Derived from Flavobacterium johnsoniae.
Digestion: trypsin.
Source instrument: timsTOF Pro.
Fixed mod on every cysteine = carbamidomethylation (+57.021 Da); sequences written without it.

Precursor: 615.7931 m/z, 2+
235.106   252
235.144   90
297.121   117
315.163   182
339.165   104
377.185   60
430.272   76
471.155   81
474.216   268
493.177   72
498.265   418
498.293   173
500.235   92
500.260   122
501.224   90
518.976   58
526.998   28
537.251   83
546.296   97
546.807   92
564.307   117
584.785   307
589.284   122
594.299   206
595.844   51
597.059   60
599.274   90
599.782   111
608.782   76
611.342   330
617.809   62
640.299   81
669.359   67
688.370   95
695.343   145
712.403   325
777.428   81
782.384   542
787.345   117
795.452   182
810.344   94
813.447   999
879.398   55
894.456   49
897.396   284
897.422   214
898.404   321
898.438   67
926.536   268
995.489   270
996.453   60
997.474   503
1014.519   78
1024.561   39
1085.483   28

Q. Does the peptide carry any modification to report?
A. No, none.

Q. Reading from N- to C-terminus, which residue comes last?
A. Arginine (R).

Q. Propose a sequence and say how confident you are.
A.
1. AYVDSTGQYAR (firm)

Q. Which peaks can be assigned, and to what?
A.
- 782.38: y7+
- 898.40: y8+ M+1
- 897.40: y8+
- 235.11: b2+
- 594.30: y5+
- 695.34: y6+
- 339.17: y6-H2O++
- 996.45: y9+
- 879.40: y8-H2O+

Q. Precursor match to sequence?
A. Against the calculated m/z of 615.7911, the error is +3.2 ppm.